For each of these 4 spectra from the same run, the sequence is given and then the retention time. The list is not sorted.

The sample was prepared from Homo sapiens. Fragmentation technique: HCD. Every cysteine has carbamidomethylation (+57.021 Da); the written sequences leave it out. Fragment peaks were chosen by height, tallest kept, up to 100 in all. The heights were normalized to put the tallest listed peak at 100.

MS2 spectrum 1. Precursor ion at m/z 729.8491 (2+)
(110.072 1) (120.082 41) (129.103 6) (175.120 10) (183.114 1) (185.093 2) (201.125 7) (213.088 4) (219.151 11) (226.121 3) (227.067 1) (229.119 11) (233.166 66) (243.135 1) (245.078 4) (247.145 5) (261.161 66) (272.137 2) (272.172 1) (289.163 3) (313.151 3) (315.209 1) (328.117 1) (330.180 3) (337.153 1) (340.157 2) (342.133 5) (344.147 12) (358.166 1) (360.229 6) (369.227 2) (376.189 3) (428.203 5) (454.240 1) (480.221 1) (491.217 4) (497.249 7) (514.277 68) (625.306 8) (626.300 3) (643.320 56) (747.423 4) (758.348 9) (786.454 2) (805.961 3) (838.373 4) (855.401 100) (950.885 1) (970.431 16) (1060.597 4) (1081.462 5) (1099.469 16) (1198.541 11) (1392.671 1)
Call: LFVEDPDEPQNR - 99%
Ion assignments: immonium F (120.082) | y1 (175.120) | int. DP-CO (185.093) | int. VE-CO (201.125) | int. DP (213.088) | int. FV-CO (219.151) | int. PQ (226.121) | int. ED-H2O (227.067) | int. VE (229.119) | a2 (233.166) | int. ED (245.078) | int. FV (247.145) | b2 (261.161) | y2-NH3 (272.137) | y2 (289.163) | int. DPD (328.117) | int. EDP (342.133) | int. VED (344.147) | b3 (360.229) | int. FVE (376.189) | y7++ (428.203) | int. FVED (491.217) | y4-NH3 (497.249) | y4 (514.277) | y5-H2O (625.306) | y5 (643.320) | y6 (758.348) | y7-NH3 (838.373) | y7 (855.401) | y8 (970.431) | y9-H2O (1081.462) | y9 (1099.469) | y10 (1198.541)
Retention time: 34.7 min

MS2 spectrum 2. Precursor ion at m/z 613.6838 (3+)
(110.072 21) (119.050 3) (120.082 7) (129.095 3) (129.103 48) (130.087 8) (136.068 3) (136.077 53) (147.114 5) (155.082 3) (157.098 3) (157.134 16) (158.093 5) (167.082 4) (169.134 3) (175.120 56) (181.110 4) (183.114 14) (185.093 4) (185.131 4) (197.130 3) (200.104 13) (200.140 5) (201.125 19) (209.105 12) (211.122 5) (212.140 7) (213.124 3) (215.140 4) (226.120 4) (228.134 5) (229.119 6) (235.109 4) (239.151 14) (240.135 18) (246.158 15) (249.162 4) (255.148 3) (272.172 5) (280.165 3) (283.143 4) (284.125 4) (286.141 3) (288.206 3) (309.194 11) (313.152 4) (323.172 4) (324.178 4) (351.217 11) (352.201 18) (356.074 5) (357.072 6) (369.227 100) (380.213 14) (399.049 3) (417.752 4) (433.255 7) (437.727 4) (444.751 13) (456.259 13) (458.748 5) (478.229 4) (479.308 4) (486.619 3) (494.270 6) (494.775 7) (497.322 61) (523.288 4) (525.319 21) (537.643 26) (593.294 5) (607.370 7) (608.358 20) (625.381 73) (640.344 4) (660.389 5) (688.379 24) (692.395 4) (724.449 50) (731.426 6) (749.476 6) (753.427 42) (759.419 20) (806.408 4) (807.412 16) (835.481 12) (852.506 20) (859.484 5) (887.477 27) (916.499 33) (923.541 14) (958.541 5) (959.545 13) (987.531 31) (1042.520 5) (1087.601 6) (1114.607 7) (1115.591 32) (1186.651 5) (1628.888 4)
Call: LDARPSLYAQVQKPPR - 99%
Ion assignments: immonium Y (136.077) | int. PS-CO (157.098) | y1-NH3 (158.093) | int. PS-H2O (167.082) | y1 (175.120) | int. PS (185.093) | int. AQ (200.104) | int. QV-CO (200.140) | a2 (201.125) | int. QV (228.134) | b2 (229.119) | int. YA (235.109) | y4++ (249.162) | y2-NH3 (255.148) | y2 (272.172) | y3-H2O (351.217) | y3-NH3 (352.201) | y3 (369.227) | b4 (456.259) | b8++ (458.748) | y4-H2O (479.308) | b9++ (494.270) | b9++ 13C (494.775) | y4 (497.322) | y14+++ (537.643) | y5-NH3 (608.358) | y5 (625.381) | b6 (640.344) | y12++ (692.395) | y6 (724.449) | b7 (753.427) | y7-NH3 (835.481) | y7 (852.506) | b8 (916.499) | y8 (923.541) | b9 (987.531) | a10 (1087.601) | b10 (1115.591)
Retention time: 33.7 min

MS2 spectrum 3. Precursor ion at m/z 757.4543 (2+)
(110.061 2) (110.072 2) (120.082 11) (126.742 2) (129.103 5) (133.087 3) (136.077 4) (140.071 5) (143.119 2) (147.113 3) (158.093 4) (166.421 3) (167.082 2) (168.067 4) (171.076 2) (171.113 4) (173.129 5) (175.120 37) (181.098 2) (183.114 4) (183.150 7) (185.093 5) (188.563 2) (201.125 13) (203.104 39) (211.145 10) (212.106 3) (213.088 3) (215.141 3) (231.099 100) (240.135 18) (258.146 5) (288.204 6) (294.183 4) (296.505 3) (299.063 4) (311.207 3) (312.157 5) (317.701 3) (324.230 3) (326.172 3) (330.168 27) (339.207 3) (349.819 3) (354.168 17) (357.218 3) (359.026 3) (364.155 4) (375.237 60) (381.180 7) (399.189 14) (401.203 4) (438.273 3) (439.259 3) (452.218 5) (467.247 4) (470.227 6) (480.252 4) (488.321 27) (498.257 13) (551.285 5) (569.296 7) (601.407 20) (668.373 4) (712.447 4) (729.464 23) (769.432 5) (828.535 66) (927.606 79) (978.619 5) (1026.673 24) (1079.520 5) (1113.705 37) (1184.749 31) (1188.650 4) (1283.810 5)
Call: TEVASVVVQLLSIR - 99%
Ion assignments: int. VA-CO (143.119) | y1-NH3 (158.093) | int. VA (171.113) | int. LS-CO (173.129) | y1 (175.120) | int. LS-H2O (183.114) | int. LS (201.125) | a2 (203.104) | b2-H2O (213.088) | b2 (231.099) | int. VAS-H2O (240.135) | int. VAS (258.146) | y2 (288.204) | b3-H2O (312.157) | b3 (330.168) | int. VASV (357.218) | y3 (375.237) | b4 (401.203) | b5-H2O (470.227) | y4 (488.321) | b6-H2O (569.296) | y5 (601.407) | y6 (729.464) | y7 (828.535) | y8 (927.606) | y9 (1026.673) | y10 (1113.705) | y11 (1184.749) | y12 (1283.810)
Retention time: 60.9 min

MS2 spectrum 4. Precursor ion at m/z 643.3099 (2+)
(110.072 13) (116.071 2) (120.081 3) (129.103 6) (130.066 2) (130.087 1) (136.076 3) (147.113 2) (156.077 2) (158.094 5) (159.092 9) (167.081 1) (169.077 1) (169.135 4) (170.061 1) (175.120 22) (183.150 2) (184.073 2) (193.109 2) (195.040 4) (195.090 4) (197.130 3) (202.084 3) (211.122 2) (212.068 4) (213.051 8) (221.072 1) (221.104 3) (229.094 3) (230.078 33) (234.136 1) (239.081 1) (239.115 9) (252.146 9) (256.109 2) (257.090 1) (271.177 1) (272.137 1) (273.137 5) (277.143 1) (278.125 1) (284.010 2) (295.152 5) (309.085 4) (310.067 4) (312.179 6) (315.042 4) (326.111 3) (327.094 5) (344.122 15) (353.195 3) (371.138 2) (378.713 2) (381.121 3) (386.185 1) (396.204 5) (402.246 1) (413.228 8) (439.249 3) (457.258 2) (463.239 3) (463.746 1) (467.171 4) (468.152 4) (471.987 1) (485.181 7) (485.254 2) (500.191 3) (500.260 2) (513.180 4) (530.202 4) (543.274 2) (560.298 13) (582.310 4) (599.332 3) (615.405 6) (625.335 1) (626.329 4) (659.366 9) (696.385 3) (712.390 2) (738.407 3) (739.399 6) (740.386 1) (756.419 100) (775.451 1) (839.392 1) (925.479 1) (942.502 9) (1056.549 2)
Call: NDNWPVFTHR - 99%
Ion assignments: immonium H (110.072) | immonium F (120.081) | y1-NH3 (158.094) | immonium W (159.092) | int. PV-CO (169.135) | y1 (175.120) | int. PV (197.130) | a2 (202.084) | int. TH-CO (211.122) | b2-H2O (212.068) | b2-NH3 (213.051) | int. TH-H2O (221.104) | b2 (230.078) | int. TH (239.115) | y2-NH3 (295.152) | y2 (312.179) | b3-H2O (326.111) | b3-NH3 (327.094) | b3 (344.122) | y6++ (378.713) | int. FTH (386.185) | y3-NH3 (396.204) | y3 (413.228) | y7-NH3++ (463.239) | int. VFTH (485.254) | b4-NH3 (513.180) | b4 (530.202) | y4-NH3 (543.274) | y4 (560.298) | int. PVFTH (582.310) | y5 (659.366) | y6-H2O (738.407) | y6-NH3 (739.399) | y6 (756.419) | y7-NH3 (925.479) | y7 (942.502) | y8 (1056.549)
Retention time: 39.2 min